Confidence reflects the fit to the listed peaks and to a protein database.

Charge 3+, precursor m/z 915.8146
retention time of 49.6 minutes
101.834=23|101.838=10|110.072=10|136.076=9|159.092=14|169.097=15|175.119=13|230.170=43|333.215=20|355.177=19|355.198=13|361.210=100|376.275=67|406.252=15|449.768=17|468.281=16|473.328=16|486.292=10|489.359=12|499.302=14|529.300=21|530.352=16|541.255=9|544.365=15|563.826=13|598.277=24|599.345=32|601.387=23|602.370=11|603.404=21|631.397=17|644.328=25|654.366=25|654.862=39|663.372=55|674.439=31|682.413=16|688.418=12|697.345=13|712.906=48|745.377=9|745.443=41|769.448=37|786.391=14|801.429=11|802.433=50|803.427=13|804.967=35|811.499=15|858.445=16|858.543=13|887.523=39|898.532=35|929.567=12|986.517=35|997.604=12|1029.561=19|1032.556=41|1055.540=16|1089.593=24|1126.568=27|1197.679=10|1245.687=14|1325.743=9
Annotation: [(376.275, "y1 +K(+229.16)"), (489.359, "y2 +I"), (603.404, "y3 +N"), (674.439, "y4 +A"), (811.499, "y5 +H"), (406.252, "y5^2"), (898.532, "y6 +S"), (449.768, "y6^2"), (997.604, "y7 +V"), (499.302, "y7^2"), (563.826, "y8^2 +E"), (1197.679, "y9 +A"), (599.345, "y9^2"), (1325.743, "y10 +Q"), (663.372, "y10^2"), (712.906, "y11^2 +V"), (769.448, "y12^2 +L"), (804.967, "y13^2 +A"), (361.210, "b1 +(+229.16)-M"), (529.300, "b3 +PA"), (644.328, "b4 +D"), (745.377, "b5 +T"), (986.517, "b7 +LQ"), (654.366, "y10-H2O^2"), (654.862, "y10-NH3^2"), (333.215, "a1"), (169.097, "internal PA"), (110.072, "immonium H"), (230.170, "intact tag")]
Candidates:
- (+229.16)-MPADTLQC(+47.98)ALVQAEVSHANIK(+229.16): probable
Chemical formula: C111[13C]8H199N29[15N]2O38S2 | Precursor error: -0.8 ppm | Bond coverage: 18 of 20 | Observed mass: 2744.422 Da

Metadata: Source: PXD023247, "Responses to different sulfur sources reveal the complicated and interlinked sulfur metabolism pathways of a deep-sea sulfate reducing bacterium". Organism(s): Oceanidesulfovibrio marinus. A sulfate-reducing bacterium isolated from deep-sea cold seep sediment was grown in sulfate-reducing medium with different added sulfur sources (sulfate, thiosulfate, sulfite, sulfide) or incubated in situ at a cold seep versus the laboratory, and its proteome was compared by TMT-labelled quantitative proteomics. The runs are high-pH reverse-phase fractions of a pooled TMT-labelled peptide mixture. Recorded for this sample: run type: fraction series; strain: CS1; material: cells. Enzymatic digestion was performed using trypsin. Acquisition: HCD on Q Exactive Plus.